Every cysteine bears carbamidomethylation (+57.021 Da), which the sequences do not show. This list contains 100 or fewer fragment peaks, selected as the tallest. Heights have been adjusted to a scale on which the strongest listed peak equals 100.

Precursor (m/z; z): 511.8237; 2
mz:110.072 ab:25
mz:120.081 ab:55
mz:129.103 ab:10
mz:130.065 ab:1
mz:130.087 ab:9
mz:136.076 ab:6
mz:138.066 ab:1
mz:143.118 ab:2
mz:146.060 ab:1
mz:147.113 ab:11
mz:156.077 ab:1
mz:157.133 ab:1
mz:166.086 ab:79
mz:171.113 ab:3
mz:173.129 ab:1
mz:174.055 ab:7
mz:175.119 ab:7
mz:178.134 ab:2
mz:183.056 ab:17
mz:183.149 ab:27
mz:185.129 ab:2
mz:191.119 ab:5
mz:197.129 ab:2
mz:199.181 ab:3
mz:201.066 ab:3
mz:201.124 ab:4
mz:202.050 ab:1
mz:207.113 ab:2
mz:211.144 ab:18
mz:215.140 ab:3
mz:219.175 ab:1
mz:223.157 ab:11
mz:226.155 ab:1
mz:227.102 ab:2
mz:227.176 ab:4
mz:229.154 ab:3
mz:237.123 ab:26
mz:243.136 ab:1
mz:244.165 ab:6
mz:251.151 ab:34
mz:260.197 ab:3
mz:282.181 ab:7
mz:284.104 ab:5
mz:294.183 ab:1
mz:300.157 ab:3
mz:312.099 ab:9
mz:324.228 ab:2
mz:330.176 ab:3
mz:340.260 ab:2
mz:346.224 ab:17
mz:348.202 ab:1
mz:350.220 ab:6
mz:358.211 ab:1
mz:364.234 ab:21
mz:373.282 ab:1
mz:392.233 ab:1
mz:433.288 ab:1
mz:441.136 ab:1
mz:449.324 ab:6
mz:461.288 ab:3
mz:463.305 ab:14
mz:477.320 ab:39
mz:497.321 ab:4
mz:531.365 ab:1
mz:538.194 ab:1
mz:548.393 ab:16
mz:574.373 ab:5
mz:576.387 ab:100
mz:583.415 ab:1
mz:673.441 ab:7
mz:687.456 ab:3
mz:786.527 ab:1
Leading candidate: HLLLVPIAF
Reliability: low, 50%
Not ruled out: HIILVPIAF (low, 50%)
Assignments for the first candidate:
* 110.07 = immonium H
* 120.08 = immonium F
* 157.13 = internal IA-CO
* 166.09 = y1+
* 183.15 = internal PI-CO
* 185.13 = internal IA
* 197.13 = internal VP
* 199.18 = internal LL-CO
* 211.14 = internal PI
* 223.16 = a2+
* 227.18 = internal LL
* 237.12 = y2+
* 251.15 = b2+
* 282.18 = internal PIA
* 340.26 = internal LLL
* 346.22 = b3-H2O+
* 364.23 = b3+
* 449.32 = a4+
* 477.32 = b4+
* 548.39 = a5+
* 576.39 = b5+
* 673.44 = b6+
* 786.53 = b7+

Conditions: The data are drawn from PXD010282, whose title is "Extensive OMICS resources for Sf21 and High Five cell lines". The study covers Spodoptera frugiperda and Trichoplusia ni. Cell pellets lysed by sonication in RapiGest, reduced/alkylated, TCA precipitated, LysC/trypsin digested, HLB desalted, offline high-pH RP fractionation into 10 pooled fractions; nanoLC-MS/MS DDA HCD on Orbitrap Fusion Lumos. Sample conditions: strain: Sf21; material: cells; extract: tryptic peptides, high pH reversed-phase prefractionated; method: MaxQuant Andromeda peak list, HCD FTMS. Protease used: trypsin. Multiply charged fragments may be listed at their singly charged m/z, since the data were charge-deconvoluted.